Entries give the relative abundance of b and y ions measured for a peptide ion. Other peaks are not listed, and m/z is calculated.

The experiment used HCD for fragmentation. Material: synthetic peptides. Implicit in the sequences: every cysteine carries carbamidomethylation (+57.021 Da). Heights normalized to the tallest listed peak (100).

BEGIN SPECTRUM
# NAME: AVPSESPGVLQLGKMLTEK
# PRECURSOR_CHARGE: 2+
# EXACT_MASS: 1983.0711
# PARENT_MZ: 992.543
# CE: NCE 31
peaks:
  907.490	100.0 [y17(2+)]
  1413.813	34.2 [y13]
  707.410	28.6 [y13(2+)]
  1160.671	18.4 [y10]
  806.444	15.8 [y7]
  750.926	14.2 [y14(2+)]
  919.528	10.5 [y8]
  1500.845	10.3 [y14]
  377.203	9.2 [y3]
  1047.587	9.1 [y9]
  621.328	6.4 [y5]
  1316.761	5.1 [y12]
  490.287	4.6 [y4]
  858.964	4.3 [y16(2+)]
  171.113	4.2 [b2]
  815.448	3.9 [y15(2+)]
  1813.973	3.9 [y17]
  276.155	3.7 [y2]
  147.113	3.5 [y1]
  1716.920	3.4 [y16]
  749.423	3.3 [y6]
  571.272	2.8 [b6]
  957.024	2.0 [y18(2+)]
  1629.888	2.0 [y15]
  1259.739	1.9 [y11]
  824.415	1.6 [b9]
  854.969	1.2 [b17(2+)]
  1065.557	1.2 [b11]
  484.240	1.1 [b5]
  725.346	1.0 [b8]
  658.884	1.0 [y12(2+)]
  268.166	0.9 [b3]
  668.325	0.7 [b7]
END SPECTRUM

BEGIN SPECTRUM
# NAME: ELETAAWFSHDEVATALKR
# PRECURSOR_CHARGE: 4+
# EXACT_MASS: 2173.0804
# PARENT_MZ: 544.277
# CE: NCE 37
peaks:
  175.119	100.0 [y1]
  659.420	66.3 [y6]
  687.362	55.7 [y12(2+)]
  243.134	50.0 [b2]
  588.383	45.2 [y5]
  613.828	43.3 [y11(2+)]
  487.335	38.4 [y4]
  1002.558	35.2 [y9]
  887.531	29.7 [y8]
  416.298	27.9 [y3]
  758.488	27.2 [y7]
  780.402	27.2 [y13(2+)]
  570.312	21.2 [y10(2+)]
  815.920	12.2 [y14(2+)]
END SPECTRUM

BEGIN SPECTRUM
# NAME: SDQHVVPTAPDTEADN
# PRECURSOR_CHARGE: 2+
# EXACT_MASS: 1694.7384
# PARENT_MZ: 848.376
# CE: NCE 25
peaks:
  666.321	100.0 [b6]
  935.458	44.5 [b9]
  761.295	39.6 [y7]
  1030.432	37.9 [y10]
  567.252	29.3 [b5]
  724.836	8.7 [b14(2+)]
  319.125	8.1 [y3]
  1377.628	7.6 [b13]
  248.088	7.5 [y2]
  689.318	7.0 [b13(2+)]
  832.332	7.0 [y8]
  133.061	6.6 [y1]
  864.421	6.3 [b8]
  468.184	6.2 [b4]
  782.350	5.4 [b15(2+)]
  624.796	5.1 [b12(2+)]
  1147.538	4.7 [b11]
  549.215	3.8 [y5]
  1448.665	3.6 [b14]
  1248.585	3.4 [b12]
  448.167	2.7 [y4]
  1129.501	2.0 [y11]
  763.373	1.7 [b7]
  574.273	0.8 [b11(2+)]
  1032.511	0.7 [b10]
  933.380	0.6 [y9]
  203.066	0.6 [b2]
  516.759	0.5 [b10(2+)]
  664.242	0.5 [y6]
END SPECTRUM

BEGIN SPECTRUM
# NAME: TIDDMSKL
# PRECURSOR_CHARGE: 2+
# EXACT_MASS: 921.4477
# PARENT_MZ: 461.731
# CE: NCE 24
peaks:
  708.323	100.0 [y6]
  215.139	26.2 [b2]
  593.296	6.8 [y5]
  478.269	4.1 [y4]
  821.407	3.7 [y7]
  347.229	3.2 [y3]
  260.197	3.0 [y2]
  330.166	2.8 [b3]
  132.102	2.5 [y1]
  411.207	2.5 [y7(2+)]
  445.193	1.4 [b4]
  791.360	1.2 [b7]
  396.184	0.8 [b7(2+)]
  663.265	0.8 [b6]
  576.233	0.6 [b5]
  354.665	0.2 [y6(2+)]
END SPECTRUM

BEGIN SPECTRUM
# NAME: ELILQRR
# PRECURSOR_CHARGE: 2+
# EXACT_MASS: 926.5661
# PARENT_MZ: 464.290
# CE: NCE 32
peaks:
  399.769	100.0 [y6(2+)]
  243.134	79.0 [b2]
  175.119	76.9 [y1]
  343.227	36.4 [y5(2+)]
  572.363	30.2 [y4]
  753.462	25.8 [b6]
  356.218	21.6 [b3]
  685.447	19.9 [y5]
  459.279	15.9 [y3]
  286.685	14.7 [y4(2+)]
  331.220	5.6 [y2]
  469.302	4.6 [b4]
  798.531	1.0 [y6]
END SPECTRUM

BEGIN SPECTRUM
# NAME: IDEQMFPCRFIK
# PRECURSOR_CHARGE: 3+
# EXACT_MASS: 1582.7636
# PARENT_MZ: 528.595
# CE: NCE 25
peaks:
  735.847	100.0 [y11(2+)]
  678.334	46.8 [y10(2+)]
  229.118	13.6 [b2]
  613.812	11.2 [y9(2+)]
  549.783	8.3 [y8(2+)]
  820.450	7.6 [y6]
  410.729	6.3 [y6(2+)]
  484.263	4.7 [y7(2+)]
  147.113	2.5 [y1]
  967.518	2.1 [y7]
  358.161	1.7 [b3]
  617.260	1.3 [b5]
  486.219	1.3 [b4]
  1324.581	0.9 [b10]
  1098.559	0.8 [y8]
  260.197	0.6 [y2]
  589.260	0.5 [b9(2+)]
  563.366	0.3 [y4]
END SPECTRUM

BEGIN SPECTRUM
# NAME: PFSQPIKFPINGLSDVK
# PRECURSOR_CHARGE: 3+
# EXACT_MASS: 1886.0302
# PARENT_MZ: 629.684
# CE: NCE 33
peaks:
  246.181	100.0 [y2]
  942.525	96.6 [y9]
  245.128	80.9 [b2]
  732.389	56.5 [y7]
  460.219	52.4 [b4]
  714.417	48.3 [y13(2+)]
  147.113	45.6 [y1]
  821.962	37.5 [y15(2+)]
  1089.594	37.1 [y10]
  471.766	32.0 [y9(2+)]
  332.160	28.4 [b3]
  618.346	24.9 [y6]
  448.240	22.0 [y4]
  895.496	18.0 [y16(2+)]
  845.473	16.5 [y8]
  670.356	16.2 [b6]
  1217.689	15.7 [y11]
  545.301	15.4 [y10(2+)]
  473.263	12.7 [b8(2+)]
  609.348	12.0 [y11(2+)]
  798.451	11.6 [b7]
  557.272	11.5 [b5]
  945.519	11.4 [b8]
  1427.826	8.7 [y13]
  521.790	7.4 [b9(2+)]
  361.208	6.4 [y3]
  821.435	5.8 [b15(2+)]
  561.324	5.5 [y5]
  778.446	3.1 [y14(2+)]
  663.864	2.7 [b12(2+)]
  665.890	2.6 [y12(2+)]
  1330.773	2.5 [y12]
END SPECTRUM

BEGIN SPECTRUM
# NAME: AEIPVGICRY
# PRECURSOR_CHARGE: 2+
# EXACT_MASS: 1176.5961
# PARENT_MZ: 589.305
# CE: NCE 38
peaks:
  864.440	100.0 [y7]
  668.318	72.6 [y5]
  201.087	49.6 [b2]
  767.387	33.8 [y6]
  432.723	15.3 [y7(2+)]
  498.213	7.8 [y3]
  977.524	4.9 [y8]
  611.297	4.8 [y4]
  314.171	1.9 [b3]
  338.182	1.8 [y2]
  182.081	1.0 [y1]
  384.197	0.6 [y6(2+)]
  411.224	0.6 [b4]
  489.266	0.5 [y8(2+)]
END SPECTRUM

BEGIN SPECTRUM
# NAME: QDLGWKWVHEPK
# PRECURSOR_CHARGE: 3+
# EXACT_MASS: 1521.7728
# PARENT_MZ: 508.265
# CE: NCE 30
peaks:
  244.166	100.0 [y2]
  583.809	47.4 [y9(2+)]
  510.267	40.4 [y4]
  795.415	38.8 [y6]
  640.351	26.6 [y10(2+)]
  609.336	25.6 [y5]
  462.259	20.5 [y7(2+)]
  697.864	19.0 [y11(2+)]
  147.113	16.8 [y1]
  255.637	10.1 [y4(2+)]
  398.211	9.9 [y6(2+)]
  244.093	8.8 [b2]
  373.208	6.8 [y3]
  357.177	4.8 [b3]
  688.841	4.4 [b11(2+)]
  575.793	4.3 [b9(2+)]
  305.171	2.6 [y5(2+)]
  414.198	1.0 [b4]
END SPECTRUM

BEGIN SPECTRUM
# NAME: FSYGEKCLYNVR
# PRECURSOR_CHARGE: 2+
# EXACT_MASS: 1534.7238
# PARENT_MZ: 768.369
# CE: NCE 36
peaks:
  824.408	100.0 [y6]
  1138.567	54.5 [y9]
  952.503	53.4 [y7]
  664.378	32.1 [y5]
  175.119	28.2 [y1]
  551.294	24.9 [y4]
  651.319	19.7 [y10(2+)]
  1301.631	11.3 [y10]
  1081.546	10.0 [y8]
  694.835	9.7 [y11(2+)]
  235.108	8.6 [b2]
  476.755	8.1 [y7(2+)]
  388.230	7.8 [y3]
  569.787	6.2 [y9(2+)]
END SPECTRUM

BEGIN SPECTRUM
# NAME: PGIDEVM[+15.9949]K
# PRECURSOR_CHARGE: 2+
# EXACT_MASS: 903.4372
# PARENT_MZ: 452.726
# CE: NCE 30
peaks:
  807.392	100.0 [y7]
  155.081	93.8 [b2]
  147.113	76.3 [y1]
  294.148	39.1 [y2]
  522.259	35.2 [y4]
  383.193	34.4 [b4]
  637.286	34.3 [y5]
  611.304	30.1 [b6]
  750.370	29.5 [y6]
  268.166	22.2 [b3]
  393.217	17.4 [y3]
  512.235	14.3 [b5]
END SPECTRUM

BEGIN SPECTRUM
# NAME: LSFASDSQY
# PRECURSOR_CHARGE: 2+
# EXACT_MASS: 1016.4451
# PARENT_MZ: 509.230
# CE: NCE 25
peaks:
  182.081	100.0 [y1]
  201.123	37.6 [b2]
  836.378	20.8 [b8]
  621.288	16.7 [b6]
  817.336	13.3 [y7]
  708.320	10.9 [b7]
  310.140	5.9 [y2]
  904.368	4.0 [y8]
END SPECTRUM

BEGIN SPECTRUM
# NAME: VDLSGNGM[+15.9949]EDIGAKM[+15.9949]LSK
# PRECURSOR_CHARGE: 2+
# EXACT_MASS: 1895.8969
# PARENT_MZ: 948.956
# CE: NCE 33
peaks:
  750.418	100.0 [y7]
  234.145	81.2 [y2]
  215.103	66.3 [b2]
  863.502	56.9 [y8]
  494.264	56.1 [y4]
  328.187	41.5 [b3]
  785.366	39.9 [y15(2+)]
  978.529	36.0 [y9]
  841.908	35.3 [y16(2+)]
  622.359	31.2 [y5]
  1107.571	30.8 [y10]
  741.850	29.7 [y14(2+)]
  147.113	29.3 [y1]
  347.229	29.2 [y3]
  1482.693	11.6 [y14]
  1311.628	11.4 [y12]
  899.422	11.1 [y17(2+)]
  693.396	9.4 [y6]
  1147.494	9.0 [b11]
  643.305	8.9 [b7]
  713.339	8.5 [y13(2+)]
  1254.607	8.4 [y11]
  1425.671	8.2 [y13]
  1034.410	8.1 [b10]
  415.219	7.7 [b4]
END SPECTRUM

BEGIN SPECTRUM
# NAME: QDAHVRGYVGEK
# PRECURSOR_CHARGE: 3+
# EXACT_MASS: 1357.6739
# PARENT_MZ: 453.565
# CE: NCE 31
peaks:
  147.113	100.0 [y1]
  615.815	58.3 [y11(2+)]
  558.301	54.7 [y10(2+)]
  522.783	31.6 [y9(2+)]
  606.791	28.0 [b11(2+)]
  404.719	26.7 [y7(2+)]
  652.330	21.3 [y6]
  595.309	20.3 [y5]
  333.177	17.7 [y3]
  432.245	17.5 [y4]
END SPECTRUM